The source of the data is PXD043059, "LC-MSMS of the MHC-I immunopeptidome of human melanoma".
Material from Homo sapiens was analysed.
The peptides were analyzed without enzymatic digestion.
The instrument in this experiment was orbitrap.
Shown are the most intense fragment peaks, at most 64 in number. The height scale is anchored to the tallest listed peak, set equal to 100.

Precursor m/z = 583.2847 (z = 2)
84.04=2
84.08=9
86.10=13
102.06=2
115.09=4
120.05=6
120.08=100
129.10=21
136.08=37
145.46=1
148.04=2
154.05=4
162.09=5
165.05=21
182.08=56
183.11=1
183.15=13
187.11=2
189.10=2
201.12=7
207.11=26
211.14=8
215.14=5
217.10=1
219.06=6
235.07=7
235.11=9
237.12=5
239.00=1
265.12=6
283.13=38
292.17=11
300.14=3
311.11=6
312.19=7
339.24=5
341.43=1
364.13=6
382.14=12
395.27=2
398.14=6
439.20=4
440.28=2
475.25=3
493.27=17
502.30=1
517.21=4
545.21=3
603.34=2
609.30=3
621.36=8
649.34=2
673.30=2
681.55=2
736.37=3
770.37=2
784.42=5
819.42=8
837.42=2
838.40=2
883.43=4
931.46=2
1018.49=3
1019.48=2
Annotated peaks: y(1) 182.08, y(2) 283.13, y(4) 493.27, y(5) 621.36, y(6) 784.42, y(7) 931.46, y(8) 1018.49, b(2) 235.11, b(3) 382.14, b(4) 545.21, b(5) 673.30, b(6) 770.37, b(7) 883.43, y(2)-H2O 265.12, y(4)-H2O 475.25, y(5)-H2O 603.34, b(2)-H2O 217.10, b(3)-H2O 364.13, a(2) 207.11, a(4) 517.21, int PI-CO 183.15, int PI 211.14, int IT 215.14, int SM(ox) 235.07, int YK 292.17, int M(ox)Y 311.11, int PIT 312.19, int KPI 339.24, int SM(ox)Y 398.14, int M(ox)YK 439.20, int YKPI 502.30, Imm-K-NH3 84.08, Imm-L/I 86.10, Imm-F 120.08, Imm-Y 136.08
Interpretation: FSM(ox)YKPITY
Estimated probability: 99%
Mass error: +2.0 ppm | Cleavages seen: 8 of 8 | Taxon: Homo sapiens | Measured neutral mass: 1164.555 Da